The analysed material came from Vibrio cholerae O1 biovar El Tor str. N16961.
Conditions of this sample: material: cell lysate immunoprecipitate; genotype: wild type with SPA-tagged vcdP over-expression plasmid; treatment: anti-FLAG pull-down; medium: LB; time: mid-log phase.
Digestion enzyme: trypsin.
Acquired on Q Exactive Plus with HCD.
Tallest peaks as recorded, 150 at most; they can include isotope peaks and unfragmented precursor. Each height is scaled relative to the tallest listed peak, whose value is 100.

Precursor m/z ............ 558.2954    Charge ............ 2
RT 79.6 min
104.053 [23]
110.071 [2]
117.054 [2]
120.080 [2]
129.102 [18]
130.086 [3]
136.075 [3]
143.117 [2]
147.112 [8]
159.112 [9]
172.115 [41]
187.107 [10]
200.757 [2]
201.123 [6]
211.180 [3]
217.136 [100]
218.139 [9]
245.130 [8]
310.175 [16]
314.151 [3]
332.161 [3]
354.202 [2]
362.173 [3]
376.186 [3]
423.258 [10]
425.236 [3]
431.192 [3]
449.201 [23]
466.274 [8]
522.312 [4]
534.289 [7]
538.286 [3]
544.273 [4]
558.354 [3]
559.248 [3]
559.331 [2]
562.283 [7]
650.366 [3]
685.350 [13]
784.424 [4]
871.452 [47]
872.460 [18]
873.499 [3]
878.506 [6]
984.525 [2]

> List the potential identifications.
MISVFDIYK
Certainty: 99%
Other possibilities: none

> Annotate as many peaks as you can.
147.11 -> y1, 310.18 -> y2, 423.26 -> y3, 538.29 -> y4, 685.35 -> y5, 784.42 -> y6, 871.45 -> y7, 984.53 -> y8, 245.13 -> b2, 332.16 -> b3, 129.10 -> y1-H2O, 130.09 -> y1-NH3, 314.15 -> b3-H2O, 217.14 -> a2, 159.11 -> SV-CO internal, 187.11 -> SV internal, 201.12 -> IS internal, 376.19 -> FDI internal, 449.20 -> SVFD internal, 104.05 -> imm(M), 120.08 -> imm(F), 136.08 -> imm(Y), 218.14 -> a2 isotope, 872.46 -> y7 isotope